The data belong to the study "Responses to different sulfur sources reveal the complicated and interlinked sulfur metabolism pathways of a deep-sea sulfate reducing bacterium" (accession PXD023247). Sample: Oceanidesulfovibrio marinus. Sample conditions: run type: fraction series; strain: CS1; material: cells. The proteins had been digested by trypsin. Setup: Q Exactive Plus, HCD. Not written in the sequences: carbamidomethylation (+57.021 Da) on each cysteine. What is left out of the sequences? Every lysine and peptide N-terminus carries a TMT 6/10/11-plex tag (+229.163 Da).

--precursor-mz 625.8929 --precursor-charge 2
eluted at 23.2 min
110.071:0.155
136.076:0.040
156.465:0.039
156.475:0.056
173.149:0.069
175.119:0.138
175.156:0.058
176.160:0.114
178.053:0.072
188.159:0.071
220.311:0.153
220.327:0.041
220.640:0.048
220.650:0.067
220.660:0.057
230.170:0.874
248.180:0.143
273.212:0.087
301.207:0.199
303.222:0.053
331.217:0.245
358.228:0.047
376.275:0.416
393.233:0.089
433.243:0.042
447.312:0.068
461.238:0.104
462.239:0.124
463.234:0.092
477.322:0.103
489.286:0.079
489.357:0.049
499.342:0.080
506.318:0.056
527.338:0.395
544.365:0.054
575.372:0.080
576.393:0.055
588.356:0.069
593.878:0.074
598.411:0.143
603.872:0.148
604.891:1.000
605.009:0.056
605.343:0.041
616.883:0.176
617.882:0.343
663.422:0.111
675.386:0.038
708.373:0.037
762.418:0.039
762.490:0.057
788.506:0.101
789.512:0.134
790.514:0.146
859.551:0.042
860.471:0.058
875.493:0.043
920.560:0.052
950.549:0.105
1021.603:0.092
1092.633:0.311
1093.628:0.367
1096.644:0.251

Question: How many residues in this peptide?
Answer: 8 amino acid residues.

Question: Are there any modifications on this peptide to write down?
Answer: Nope.

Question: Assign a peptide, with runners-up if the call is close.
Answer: TGTVSSLK
Match probability: 0.99
Not ruled out: none

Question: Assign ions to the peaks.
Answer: 230.170 -> intact tag, 303.222 -> a1, 331.217 -> b1, 376.275 -> y1, 489.286 -> b3, 489.357 -> y2, 576.393 -> y3, 588.356 -> b4, 616.883 -> precursor-H2O(2+), 663.422 -> y4, 675.386 -> b5, 762.418 -> b6, 762.490 -> y5, 920.560 -> y7

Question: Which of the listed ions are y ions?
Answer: y1, y2, y3, y4, y5 and y7.